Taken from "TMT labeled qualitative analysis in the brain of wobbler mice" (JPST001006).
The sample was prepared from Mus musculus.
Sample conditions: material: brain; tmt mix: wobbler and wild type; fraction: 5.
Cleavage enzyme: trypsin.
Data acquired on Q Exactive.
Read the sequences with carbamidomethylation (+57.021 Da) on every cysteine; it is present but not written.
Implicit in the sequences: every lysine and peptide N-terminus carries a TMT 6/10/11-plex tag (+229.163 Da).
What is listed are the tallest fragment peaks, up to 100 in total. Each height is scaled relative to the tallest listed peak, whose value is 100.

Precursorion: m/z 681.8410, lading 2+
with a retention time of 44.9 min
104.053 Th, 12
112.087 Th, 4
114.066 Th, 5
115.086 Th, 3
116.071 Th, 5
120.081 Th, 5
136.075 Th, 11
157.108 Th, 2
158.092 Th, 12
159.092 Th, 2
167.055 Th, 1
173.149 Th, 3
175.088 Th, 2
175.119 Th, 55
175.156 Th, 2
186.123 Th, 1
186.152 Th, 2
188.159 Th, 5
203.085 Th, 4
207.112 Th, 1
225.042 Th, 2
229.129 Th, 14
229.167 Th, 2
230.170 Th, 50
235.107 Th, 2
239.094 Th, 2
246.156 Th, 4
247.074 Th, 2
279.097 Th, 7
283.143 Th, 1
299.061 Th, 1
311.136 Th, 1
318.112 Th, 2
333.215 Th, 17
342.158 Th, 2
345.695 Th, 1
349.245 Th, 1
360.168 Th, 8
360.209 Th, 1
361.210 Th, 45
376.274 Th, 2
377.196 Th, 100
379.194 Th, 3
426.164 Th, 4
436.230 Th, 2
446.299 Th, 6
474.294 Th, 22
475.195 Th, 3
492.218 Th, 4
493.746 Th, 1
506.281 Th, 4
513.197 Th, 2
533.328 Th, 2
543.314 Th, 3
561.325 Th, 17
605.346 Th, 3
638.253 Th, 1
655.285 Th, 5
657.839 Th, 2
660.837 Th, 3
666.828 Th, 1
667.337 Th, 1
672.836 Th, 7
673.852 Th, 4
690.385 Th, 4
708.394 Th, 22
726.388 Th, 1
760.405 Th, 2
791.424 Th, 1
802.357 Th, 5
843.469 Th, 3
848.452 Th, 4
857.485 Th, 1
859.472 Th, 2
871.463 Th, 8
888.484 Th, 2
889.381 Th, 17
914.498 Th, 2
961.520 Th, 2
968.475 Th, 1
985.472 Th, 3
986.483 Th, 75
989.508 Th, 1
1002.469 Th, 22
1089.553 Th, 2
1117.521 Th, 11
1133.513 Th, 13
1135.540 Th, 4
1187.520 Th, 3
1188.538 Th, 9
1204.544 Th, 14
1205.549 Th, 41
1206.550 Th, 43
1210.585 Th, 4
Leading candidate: MISFYDMAR
Posterior probability: 99%
Modified residues: only the fixed ones | Theoretical neutral mass: 1361.6675 Da | Mass error: -0.0 ppm | Intensity explained: 73% | Backbone bonds with an ion: 8 of 8 | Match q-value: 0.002 | Species: Mus musculus | Precursor neutral mass: 1361.667 Da | Peptide ends: one end was not made by the enzyme
Fragment assignments: imm. M 104.053, imm. R-17 112.087, imm. F 120.081, imm. Y 136.075, y1-18 157.108, y1-17 158.092, int MA-28 175.088, y1 175.119, int MA 203.085, int SF-28 207.112, y2-17 229.129, tag ion 230.170, int SF 235.107, y2 246.156, int DM 247.074, int YD 279.097, int FY-28 283.143, int FY 311.136, int DMA 318.112, a1 333.215, y3-17 360.168, b1 361.210, y3 377.196, int FYD 426.164, a2 446.299, b2 474.294, y4-17 475.195, y4 492.218, int SFYD 513.197, a3 533.328, b3-18 543.314, b3 561.325, y5-17 638.253, y5 655.285, precursor-18(2+) 672.836, b4-18 690.385, b4 708.394, y6 802.357, b5 871.463, y7 889.381, b6-18 968.475, b6 986.483, y8 1002.469, b7 1117.521